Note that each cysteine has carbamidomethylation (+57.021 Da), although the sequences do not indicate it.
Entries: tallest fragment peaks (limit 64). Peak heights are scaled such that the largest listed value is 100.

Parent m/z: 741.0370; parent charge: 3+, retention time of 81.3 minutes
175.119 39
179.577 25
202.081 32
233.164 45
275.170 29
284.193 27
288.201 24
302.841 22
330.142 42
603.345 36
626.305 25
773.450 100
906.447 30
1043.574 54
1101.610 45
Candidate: SNQVFSYFM[+15.9949]AGSLGLASAVGAK
Certainty: 0.90
Runners-up: n/a
Modifications: oxidation on M9 | Mass error: +0.3 ppm | Cleavages seen: 6 of 21 | Organism: Aspergillus brasiliensis | Observed mass: 2220.089 Da | Order not fixed by the main ion series: S1-N2, V4-M9, A10-L13, G14-L15, A16-V19, G20-K22
Annotation:
ion	m/z
y3	275.170
y7	603.345
y9	773.450
y13	1101.610
b2	202.081
b3	330.142

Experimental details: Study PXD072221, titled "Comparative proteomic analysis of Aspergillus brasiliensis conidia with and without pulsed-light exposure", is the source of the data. Taxon: Aspergillus brasiliensis CBS 101740. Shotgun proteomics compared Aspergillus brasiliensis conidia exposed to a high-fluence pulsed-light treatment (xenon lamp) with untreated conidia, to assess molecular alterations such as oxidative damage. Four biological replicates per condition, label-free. Sample conditions: strain: CBS 101740; material: conidia; treatment: pulsed light; dose: 1.24 J/cm2. Digestion protease: trypsin. Instrument of acquisition: Q Exactive HF.